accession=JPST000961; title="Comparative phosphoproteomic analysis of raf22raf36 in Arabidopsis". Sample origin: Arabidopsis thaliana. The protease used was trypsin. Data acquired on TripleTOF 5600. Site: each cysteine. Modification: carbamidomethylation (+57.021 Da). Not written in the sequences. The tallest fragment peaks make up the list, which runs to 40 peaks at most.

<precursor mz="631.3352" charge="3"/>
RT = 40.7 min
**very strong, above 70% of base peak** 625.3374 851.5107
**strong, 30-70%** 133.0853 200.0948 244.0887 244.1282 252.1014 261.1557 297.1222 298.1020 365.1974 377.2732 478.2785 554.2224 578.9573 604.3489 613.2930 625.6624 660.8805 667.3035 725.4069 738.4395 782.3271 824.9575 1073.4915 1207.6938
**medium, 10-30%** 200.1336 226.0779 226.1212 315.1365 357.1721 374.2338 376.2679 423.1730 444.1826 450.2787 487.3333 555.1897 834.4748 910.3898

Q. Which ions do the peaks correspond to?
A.
mz,ion
261.1557,y2 +NK
374.2338,y3 +I
487.3333,y4 +L
738.4395,y6 +NH
851.5107,y7 +I
1207.6938,y10 +DQL
604.3489,y10++
660.8805,y11++ +I
725.4069,y12++ +E
824.9575,y14++ +AQ
244.0887,b2 +QD
315.1365,b3 +A
244.1282,y2-NH3
834.4748,y7-NH3
226.0779,b2-H2O
297.1222,b3-H2O
298.1020,b3-NH3
554.2224,b5-H2O
555.1897,b5-NH3
667.3035,b6-H2O
782.3271,b7-H2O
910.3898,b8-H2O
625.3374,parent-H2O+++
625.6624,parent-NH3+++
357.1721,int. IDQ
365.1974,int. INH
478.2785,int. LINH

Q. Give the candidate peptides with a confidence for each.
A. QDAQEIDQLINHLINK
Certainty: high, 99%

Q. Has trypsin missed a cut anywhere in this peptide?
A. No missed sites.

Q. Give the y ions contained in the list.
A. y2, y3, y4, y6, y7, y10, y11, y12 and y14.

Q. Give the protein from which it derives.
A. (thale cress) hypothetical protein (AT9943_LOCUS19533, A0A7G2F9Q3), residues 153 to 168 (other genes whose proteins hold it: 2).

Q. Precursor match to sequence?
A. The expected m/z is 631.3339, making the error +2.0 ppm.